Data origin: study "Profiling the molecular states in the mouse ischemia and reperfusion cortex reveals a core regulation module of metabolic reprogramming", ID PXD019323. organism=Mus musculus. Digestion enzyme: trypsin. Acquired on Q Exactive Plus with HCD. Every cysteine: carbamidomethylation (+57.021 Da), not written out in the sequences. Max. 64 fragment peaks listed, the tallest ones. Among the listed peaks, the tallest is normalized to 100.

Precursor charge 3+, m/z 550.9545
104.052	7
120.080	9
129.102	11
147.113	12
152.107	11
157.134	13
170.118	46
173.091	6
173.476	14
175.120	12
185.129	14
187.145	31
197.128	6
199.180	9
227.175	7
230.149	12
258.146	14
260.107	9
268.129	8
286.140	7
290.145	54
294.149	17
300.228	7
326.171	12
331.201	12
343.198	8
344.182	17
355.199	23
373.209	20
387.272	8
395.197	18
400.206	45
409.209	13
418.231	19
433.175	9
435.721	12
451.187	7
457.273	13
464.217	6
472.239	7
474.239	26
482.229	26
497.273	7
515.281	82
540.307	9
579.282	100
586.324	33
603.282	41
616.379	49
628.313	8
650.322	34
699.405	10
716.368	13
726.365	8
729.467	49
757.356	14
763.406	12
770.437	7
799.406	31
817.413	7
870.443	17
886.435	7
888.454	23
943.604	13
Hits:
  MQK(+86.04)EITALAPSTM(+15.99)K (85%)
  none of these (15%)
Formula: C70H123N17O24S2; Precursor mass error: +2.9 ppm; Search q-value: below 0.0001; Measured neutral mass: 1649.842 Da; Order not fixed by the main ion series: M1-Q2
Peak identities: 104.05 imm(M); 129.10 y1-H2O; 147.11 y1; 157.13 internal AL-CO; 173.09 internal TA; 185.13 internal AL; 230.15 y2-CH4SO; 258.15 y5-CH4SO++; 260.11 b2; 268.13 internal PST-H2O; 286.14 internal PST; 290.15 y5++; 294.15 y2; 326.17 internal K(+86.04)E-H2O; 331.20 y3-CH4SO; 343.20 internal QK(+86.04); 344.18 internal K(+86.04)E; 395.20 y3; 400.21 b6-H2O++; 409.21 b6++; 418.23 y4-CH4SO; 433.18 internal PSTM(+15.99); 435.72 b7-H2O++; 464.22 y4-H2O; 472.24 internal QK(+86.04)E; 474.24 b3; 482.23 y4; 515.28 y5-CH4SO; 579.28 y5; 586.32 y6-CH4SO; 603.28 b4; 650.32 y6; 699.41 y7-CH4SO; 716.37 b5; 763.41 y7; 799.41 b6-H2O; 817.41 b6; 870.44 b7-H2O; 888.45 b7